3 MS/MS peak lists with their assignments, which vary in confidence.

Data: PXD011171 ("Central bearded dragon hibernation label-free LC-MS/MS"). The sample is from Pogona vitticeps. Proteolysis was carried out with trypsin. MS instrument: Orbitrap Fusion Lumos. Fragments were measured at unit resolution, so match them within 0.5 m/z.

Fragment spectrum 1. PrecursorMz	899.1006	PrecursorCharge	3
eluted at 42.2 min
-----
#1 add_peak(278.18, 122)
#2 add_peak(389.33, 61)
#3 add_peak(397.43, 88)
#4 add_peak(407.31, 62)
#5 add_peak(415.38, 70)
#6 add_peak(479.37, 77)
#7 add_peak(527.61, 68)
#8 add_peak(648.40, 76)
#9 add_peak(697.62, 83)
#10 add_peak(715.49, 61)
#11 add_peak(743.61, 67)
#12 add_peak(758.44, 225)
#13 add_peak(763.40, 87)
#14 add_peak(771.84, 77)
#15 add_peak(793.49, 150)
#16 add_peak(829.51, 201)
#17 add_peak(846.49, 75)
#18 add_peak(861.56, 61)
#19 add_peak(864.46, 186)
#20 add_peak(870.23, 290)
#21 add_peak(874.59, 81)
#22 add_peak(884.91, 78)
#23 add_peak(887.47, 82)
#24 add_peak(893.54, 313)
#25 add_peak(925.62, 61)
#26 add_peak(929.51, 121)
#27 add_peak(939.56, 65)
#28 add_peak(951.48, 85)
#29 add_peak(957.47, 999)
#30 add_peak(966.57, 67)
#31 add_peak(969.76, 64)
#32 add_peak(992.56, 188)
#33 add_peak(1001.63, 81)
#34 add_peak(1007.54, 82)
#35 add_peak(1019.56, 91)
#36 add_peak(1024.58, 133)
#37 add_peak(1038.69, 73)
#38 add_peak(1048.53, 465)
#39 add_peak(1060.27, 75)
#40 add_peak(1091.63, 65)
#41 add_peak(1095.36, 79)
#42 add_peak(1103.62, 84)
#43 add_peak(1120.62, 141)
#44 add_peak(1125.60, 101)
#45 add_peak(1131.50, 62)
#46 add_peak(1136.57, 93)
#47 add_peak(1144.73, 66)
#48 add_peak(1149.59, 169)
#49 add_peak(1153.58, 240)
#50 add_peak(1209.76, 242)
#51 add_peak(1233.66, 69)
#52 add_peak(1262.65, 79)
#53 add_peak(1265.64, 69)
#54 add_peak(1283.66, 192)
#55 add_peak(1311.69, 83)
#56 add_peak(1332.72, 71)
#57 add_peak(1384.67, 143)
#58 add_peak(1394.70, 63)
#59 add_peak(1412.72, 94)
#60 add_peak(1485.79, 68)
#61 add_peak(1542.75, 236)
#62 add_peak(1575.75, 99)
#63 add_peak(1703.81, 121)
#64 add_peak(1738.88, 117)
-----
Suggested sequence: LREDEN(deam)AQPVGTTYQKTDAAVEMK
Probability correct: 95%
Molecular formula: C113H183N31O43S | Intensity explained: 70% | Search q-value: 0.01 | Residues whose order the peaks leave open: L1-D4, E5-N6, P9-V10, A20-V21, M23-K24
Peak assignments: 278.18 is y2+, 407.31 is y3+, 648.40 is y6+, 763.40 is y7+, 864.46 is y8+, 992.56 is y9+, 1120.62 is y10+, 1283.66 is y11+, 1384.67 is y12+, 1485.79 is y13+, 743.61 is y13++, 1542.75 is y14+, 771.84 is y14++, 1738.88 is y16+, 870.23 is y16++, 969.76 is y18++, 1091.63 is y20++, 758.44 is b6+, 829.51 is b7+, 415.38 is b7++, 957.47 is b8+, 479.37 is b8++, 1153.58 is b10+, 1311.69 is b12+, 1412.72 is b13+, 1575.75 is b14+, 1703.81 is b15+, 1024.58 is b18++, 1060.27 is b19++, 1209.76 is b22++, 389.33 is y3-H2O+, 846.49 is y8-H2O+, 1103.62 is y10-NH3+, 1265.64 is y11-H2O+, 939.56 is b8-H2O+, 1394.70 is b13-H2O+, 929.51 is a8+, 1125.60 is a10+, 893.54 is parent-H2O+++

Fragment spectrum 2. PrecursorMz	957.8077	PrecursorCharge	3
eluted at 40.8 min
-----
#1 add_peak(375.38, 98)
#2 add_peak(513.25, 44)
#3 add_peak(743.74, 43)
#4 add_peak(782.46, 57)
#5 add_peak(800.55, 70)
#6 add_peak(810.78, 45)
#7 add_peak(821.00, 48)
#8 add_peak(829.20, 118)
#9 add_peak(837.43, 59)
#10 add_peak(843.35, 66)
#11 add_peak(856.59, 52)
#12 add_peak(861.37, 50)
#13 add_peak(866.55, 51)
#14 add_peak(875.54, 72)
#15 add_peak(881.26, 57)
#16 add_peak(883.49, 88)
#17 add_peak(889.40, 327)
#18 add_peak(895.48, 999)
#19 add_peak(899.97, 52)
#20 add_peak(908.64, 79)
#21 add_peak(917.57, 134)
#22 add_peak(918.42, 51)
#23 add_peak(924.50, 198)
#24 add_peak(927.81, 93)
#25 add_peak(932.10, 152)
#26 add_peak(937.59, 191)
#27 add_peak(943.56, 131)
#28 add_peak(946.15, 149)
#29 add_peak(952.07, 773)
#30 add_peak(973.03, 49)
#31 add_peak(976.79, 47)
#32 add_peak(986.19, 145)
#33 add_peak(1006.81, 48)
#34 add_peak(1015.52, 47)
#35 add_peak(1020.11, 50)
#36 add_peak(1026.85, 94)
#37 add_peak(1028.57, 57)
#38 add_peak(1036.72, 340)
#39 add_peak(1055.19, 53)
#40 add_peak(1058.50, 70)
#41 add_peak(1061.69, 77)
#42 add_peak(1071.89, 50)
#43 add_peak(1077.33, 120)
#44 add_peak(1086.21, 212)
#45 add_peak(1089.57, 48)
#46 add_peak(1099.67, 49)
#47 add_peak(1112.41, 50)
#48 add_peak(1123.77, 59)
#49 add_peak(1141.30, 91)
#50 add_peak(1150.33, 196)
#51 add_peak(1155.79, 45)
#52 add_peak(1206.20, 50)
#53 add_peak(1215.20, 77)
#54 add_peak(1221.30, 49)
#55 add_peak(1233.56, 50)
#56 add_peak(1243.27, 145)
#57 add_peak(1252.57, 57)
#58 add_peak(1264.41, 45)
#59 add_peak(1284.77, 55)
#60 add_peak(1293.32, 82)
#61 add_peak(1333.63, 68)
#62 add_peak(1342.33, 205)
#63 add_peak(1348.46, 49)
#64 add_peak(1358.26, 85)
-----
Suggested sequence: SGDGGGHSGSGGRHTAELRAELYFLIAR
Probability correct: 50%
Could also be: something else - 50%
Peak assignments: 782.46 is y6+, 895.48 is y7+, 1221.30 is y22++, 810.78 is b18++, 889.40 is b19++, 924.50 is b20++, 1036.72 is b22-H2O++ or y18++, 952.07 is parent-H2O+++

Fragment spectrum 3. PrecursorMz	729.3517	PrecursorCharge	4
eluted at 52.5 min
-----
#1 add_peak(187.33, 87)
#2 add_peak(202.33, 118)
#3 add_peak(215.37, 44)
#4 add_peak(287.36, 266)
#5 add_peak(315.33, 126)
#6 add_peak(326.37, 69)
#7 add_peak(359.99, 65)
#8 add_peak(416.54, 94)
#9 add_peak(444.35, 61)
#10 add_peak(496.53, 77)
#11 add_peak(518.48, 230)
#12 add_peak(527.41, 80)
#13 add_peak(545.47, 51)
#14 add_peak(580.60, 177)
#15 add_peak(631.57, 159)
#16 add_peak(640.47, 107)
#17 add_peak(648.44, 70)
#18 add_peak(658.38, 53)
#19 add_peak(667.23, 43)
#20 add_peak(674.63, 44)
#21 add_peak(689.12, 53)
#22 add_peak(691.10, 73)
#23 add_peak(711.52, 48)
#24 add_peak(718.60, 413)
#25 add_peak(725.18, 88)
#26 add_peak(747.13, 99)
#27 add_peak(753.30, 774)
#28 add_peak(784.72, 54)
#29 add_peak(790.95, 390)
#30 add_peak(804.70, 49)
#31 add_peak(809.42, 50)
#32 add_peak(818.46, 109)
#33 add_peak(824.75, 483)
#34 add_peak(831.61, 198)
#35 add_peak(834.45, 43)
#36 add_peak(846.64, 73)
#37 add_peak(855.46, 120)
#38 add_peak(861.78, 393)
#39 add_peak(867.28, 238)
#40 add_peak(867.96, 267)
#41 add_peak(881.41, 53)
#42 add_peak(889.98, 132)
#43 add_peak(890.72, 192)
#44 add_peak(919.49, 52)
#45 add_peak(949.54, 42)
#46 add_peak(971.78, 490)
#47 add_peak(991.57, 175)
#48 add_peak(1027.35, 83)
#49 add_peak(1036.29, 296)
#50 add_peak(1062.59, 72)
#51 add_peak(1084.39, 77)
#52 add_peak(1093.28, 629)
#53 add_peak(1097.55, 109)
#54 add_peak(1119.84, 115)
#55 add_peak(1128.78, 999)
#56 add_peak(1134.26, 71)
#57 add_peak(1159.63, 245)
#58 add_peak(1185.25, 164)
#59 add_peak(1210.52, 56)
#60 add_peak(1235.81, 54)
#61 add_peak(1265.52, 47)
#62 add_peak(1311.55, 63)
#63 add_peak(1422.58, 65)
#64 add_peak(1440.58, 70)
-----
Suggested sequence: SGGIETIANEYSDRC(cam)TPAC(cam)ISLGSKAR with an M+1 precursor
Probability correct: 99%
Molecular formula: C119H197N37O44S2 | Intensity explained: 59% | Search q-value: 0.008 | Residues whose order the peaks leave open: S1-G3, D13-T16, G23-R27
Peak assignments: 518.48 is y5+, 631.57 is y6+, 718.60 is y7+, 359.99 is y7++, 831.61 is y8+, 416.54 is y8++, 991.57 is y9+, 496.53 is y9++, 1062.59 is y10+, 1159.63 is y11+, 580.60 is y11++, 846.64 is y15++, 889.98 is y16++, 971.78 is y17++, 1036.29 is y18++, 1093.28 is y19++, 1128.78 is y20++, 1185.25 is y21++, 1235.81 is y22++, 867.28 is y23+++, 202.33 is b3+, 315.33 is b4+, 444.35 is b5+, 545.47 is b6+, 658.38 is b7+, 1027.35 is y18-H2O++, 1119.84 is y20-H2O++, 527.41 is b6-H2O+, 640.47 is b7-H2O+, 287.36 is a4+, 818.46 is b15-H2O++ or y22-H2O+++